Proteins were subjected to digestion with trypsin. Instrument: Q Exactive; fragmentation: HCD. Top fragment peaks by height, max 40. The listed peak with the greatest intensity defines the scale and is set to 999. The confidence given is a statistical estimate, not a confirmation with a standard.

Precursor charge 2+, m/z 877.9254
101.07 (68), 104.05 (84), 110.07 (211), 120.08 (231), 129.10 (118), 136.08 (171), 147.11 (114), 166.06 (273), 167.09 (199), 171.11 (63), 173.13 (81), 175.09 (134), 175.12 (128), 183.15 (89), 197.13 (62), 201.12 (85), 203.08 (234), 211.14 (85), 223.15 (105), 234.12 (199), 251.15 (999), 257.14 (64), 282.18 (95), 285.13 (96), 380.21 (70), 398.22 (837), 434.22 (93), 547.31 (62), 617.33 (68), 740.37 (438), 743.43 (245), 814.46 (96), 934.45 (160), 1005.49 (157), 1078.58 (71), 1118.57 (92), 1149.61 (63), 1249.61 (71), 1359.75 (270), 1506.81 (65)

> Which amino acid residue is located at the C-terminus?
Arginine (R).

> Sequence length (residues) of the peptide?
15 residues.

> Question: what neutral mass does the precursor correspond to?
The calculation (m/z − 1.00728) × 2 returns 1753.836 Da.

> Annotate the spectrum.
175.12: y1 +R
740.37: y6
934.45: y7 +H(cam)
1005.49: y8 +A
1118.57: y9 +L
1249.61: y10 +M
203.08: b2 +MA
175.09: a2
104.05: Imm-M
110.07: Imm-H
120.08: Imm-F
136.08: Imm-Y

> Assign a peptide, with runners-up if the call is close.
1) MAVGFMLAH(cam)PYGFTR (0.90)

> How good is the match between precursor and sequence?
Calculation gives m/z 877.9289, hence an error of -4.0 ppm.

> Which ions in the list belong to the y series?
y1, y6, y7, y8, y9 and y10.

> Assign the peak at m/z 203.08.
The peak at m/z 203.08 is assigned to b2, which represents the first 2 residues (MA), charge 1+.

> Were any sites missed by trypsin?
It has none.